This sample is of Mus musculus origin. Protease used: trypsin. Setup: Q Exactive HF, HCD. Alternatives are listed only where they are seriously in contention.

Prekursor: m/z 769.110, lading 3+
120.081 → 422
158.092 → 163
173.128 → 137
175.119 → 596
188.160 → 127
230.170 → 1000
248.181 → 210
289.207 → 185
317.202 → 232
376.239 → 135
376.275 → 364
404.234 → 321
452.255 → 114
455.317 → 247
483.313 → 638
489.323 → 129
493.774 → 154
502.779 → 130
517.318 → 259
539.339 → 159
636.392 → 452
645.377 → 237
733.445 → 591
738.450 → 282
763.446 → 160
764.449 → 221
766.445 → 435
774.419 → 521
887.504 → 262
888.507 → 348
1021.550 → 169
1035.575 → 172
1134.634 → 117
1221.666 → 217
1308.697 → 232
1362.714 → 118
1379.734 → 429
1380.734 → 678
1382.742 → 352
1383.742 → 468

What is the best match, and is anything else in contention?
(tmt)-GPVPWHTINLDLPPYK(tmt) (confidence 99%)

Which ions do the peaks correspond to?
| m/z | ion |
|---|---|
| 230.170 | tag ion |
| 376.275 | y1 |
| 452.255 | b6(2+) |
| 455.317 | a3 |
| 483.313 | b3 |
| 493.774 | b7-18(2+) |
| 502.779 | b7(2+) |
| 539.339 | y2 |
| 636.392 | y3 |
| 733.445 | y4 |
| 738.450 | a5 |
| 766.445 | b5 |
Looks chimeric with: (tmt)-SSIQELFQSIR/2 at m/z 768.93, with y1 175.119, b2 404.234, b3 517.318, b4 645.377, y6 763.446, b5 774.419, b6 887.504